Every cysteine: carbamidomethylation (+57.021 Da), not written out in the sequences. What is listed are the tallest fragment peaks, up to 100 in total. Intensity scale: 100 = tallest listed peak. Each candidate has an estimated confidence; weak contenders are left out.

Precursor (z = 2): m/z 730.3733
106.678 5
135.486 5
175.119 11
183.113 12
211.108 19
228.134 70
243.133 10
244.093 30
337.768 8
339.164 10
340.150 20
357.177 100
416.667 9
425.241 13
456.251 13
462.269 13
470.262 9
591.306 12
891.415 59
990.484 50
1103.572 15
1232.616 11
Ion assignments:
| m/z | ion |
|---|---|
| 175.119 | y1 +R |
| 462.269 | y4 +TVS |
| 591.306 | y5 +E |
| 891.415 | y8 +GNE |
| 990.484 | y9 +V |
| 1103.572 | y10 +I |
| 1232.616 | y11 +E |
| 228.134 | b2 +LN |
| 357.177 | b3 +E |
| 470.262 | b4 +I |
| 211.108 | b2-NH3 |
| 339.164 | b3-H2O |
| 340.150 | b3-NH3 |
| 243.133 | internal EI |
| 244.093 | internal NE |
ID: LNEIVGNEETVSR (confidence 0.99)
Modified residues: none
Elemental formula: C60H102N18O24
Monoisotopic mass: 1458.7314 Da
Mass error: +0.4 ppm
Backbone bonds with an ion: 7 of 12
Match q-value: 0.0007
Measured neutral mass: 1458.732 Da
Stretches of unproven order: L1-N2, G6-E8, T10-S12

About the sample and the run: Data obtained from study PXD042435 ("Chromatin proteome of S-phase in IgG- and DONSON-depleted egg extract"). The analysed material came from Xenopus laevis. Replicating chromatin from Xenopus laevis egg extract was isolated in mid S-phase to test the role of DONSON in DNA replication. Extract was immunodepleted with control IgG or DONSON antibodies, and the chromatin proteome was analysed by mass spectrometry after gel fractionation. Conditions of this sample: material: egg extract replicating chromatin; fraction: band 09. The digest was prepared with trypsin. The spectra were recorded on Orbitrap Fusion Lumos.